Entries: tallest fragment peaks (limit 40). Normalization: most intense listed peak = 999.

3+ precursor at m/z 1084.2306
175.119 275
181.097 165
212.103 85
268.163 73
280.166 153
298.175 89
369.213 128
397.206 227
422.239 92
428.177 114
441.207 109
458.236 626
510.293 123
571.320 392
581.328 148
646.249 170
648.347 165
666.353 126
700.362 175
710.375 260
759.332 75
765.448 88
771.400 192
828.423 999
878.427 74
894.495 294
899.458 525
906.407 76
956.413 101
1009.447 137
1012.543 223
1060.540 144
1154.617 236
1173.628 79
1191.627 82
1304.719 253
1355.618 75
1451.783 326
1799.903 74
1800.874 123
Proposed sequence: LAPGLEIAEPTSNMDLFPTVAALAGAELPADR (0.90)
Mods: none
Formula: C144H232N36O47S
Theoretical neutral mass: 3249.6591 Da
Bond coverage: 14 of 31
Source protein: Steryl-sulfatase (LOC113838854, A0A9J7K1Z7)
Protein positions: 456-487
Organism: Cricetulus griseus
Neutral mass: 3249.670 Da
Residues the ladder does not order: L1-E6, I7-A8, P10-F17, P18-V20, A30-D31
What each peak is:
y1 175.119
y3++ 181.097
y4 458.236
y5 571.320
y6 700.362
y7 771.400
y8 828.423
y9 899.458
y10 1012.543
y12 1154.617
y15 1451.783
b6 581.328
b8 765.448
b9 894.495
b17 1799.903
y4-NH3 441.207
int PTV-H2O 280.166
int PTV 298.175
int PTVA 369.213
int PGLE 397.206
int PGLEI 510.293
int PTSNMD 646.249

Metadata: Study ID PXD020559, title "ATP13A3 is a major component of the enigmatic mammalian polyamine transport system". Source organism: Cricetulus griseus. Sample conditions: strain: CHO cells; material: cells; extract: membrane fraction. Digest: trypsin. Recorded on Q Exactive HF. Fragments with a clear isotope pattern were recalculated as singly charged ions.